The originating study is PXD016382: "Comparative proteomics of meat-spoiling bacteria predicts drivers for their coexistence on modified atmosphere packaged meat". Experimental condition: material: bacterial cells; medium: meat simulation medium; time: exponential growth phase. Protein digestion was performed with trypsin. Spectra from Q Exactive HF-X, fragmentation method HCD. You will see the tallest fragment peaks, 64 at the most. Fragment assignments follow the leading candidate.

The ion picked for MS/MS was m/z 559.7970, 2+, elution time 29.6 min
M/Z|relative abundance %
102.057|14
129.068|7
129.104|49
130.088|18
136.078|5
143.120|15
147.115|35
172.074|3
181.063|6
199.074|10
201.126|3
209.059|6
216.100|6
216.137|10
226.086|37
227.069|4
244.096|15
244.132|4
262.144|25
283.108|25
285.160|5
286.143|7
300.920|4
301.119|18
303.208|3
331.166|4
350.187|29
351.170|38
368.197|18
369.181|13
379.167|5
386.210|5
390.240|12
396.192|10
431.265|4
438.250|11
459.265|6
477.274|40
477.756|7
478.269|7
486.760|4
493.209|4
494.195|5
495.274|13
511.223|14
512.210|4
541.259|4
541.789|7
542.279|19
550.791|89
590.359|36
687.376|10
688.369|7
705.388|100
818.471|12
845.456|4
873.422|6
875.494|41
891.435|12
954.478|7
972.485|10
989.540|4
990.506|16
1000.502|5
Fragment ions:
147.115,y1 +K
262.144,y2 +D
390.240,y3 +K
477.274,y4 +S
590.359,y5 +L
705.388,y6 +D
818.471,y7 +I
875.494,y8 +G
438.250,y8++
989.540,y9 +N
495.274,y9++
244.096,b2 +EN
301.119,b3 +G
972.485,b9
129.104,y1-H2O
130.088,y1-NH3
244.132,y2-H2O
459.265,y4-H2O
687.376,y6-H2O
486.760,y9-NH3++
226.086,b2-H2O
227.069,b2-NH3
283.108,b3-H2O
396.192,b4-H2O
511.223,b5-H2O
512.210,b5-NH3
102.057,a1
216.100,a2
550.791,precursor-H2O++
172.074,internal-NG
201.126,internal-LS
216.137,internal-SK
285.160,internal-NGI
286.143,internal-GID
331.166,internal-SKD
Putative peptide: ENGIDLSKDK [very strong]
Modifications: none
Error: +16.0 ppm
Bond coverage: 9 of 9
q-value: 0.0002
Source protein: Chaperone protein DnaK (dnaK, A0A1D2KP24)
Neutral mass: 1117.579 Da